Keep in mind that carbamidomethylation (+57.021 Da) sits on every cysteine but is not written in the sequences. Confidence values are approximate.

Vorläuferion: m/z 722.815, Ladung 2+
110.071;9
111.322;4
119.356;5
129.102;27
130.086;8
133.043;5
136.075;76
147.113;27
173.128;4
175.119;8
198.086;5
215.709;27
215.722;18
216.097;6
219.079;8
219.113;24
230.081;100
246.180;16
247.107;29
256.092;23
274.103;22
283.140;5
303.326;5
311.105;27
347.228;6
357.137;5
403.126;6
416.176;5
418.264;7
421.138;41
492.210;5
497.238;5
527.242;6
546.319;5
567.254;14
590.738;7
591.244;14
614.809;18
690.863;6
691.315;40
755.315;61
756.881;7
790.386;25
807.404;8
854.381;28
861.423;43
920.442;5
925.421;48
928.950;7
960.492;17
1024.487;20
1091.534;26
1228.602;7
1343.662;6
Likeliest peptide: DSAM[Oxidation]VAVGMGM[Oxidation]TSR
Confidence: 98%
Other contenders: none found
PTMs: oxidation on M4 and oxidation on M11
Formula: C55H97N17O22S3
Intensity explained: 43%
Bond coverage: 7 of 13
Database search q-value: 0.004
Peaks accounted for: 755.32: y7, 925.42: y9, 861.42: y9-CH4SO, 421.14: b4, 691.32: y7-CH4SO, 854.38: y8, 790.39: y8-CH4SO, 256.09: b3-H2O, 274.10: b3, 1024.49: y10, 960.49: y10-CH4SO, 591.24: b6, 567.25: y5, 175.12: y1, 403.13: b4-H2O, 527.24: b6-CH4SO, 357.14: b4-CH4SO

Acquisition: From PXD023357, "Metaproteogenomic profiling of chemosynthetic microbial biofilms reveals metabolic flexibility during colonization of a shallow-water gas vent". Proteins extracted in Laemmli buffer with DTT, sonication, 95 °C, then urea; SDS-PAGE in-gel tryptic digest; label-free nanoLC-MS/MS on C18 with Q Exactive HF, data-dependent top-20 HCD; X!Tandem search against metagenomes. Recorded for this sample: organism: microbial mat metagenome (Epsilon- and Gammaproteobacteria); material: filamentous microbial biofilm; setting: shallow-water marine gas vent, about 3 m depth; extract: total protein, Laemmli buffer and urea, in-gel trypsin digest; method: label-free nanoLC-MS/MS, C18, Q Exactive HF, data-dependent acquisition. The protease here was trypsin.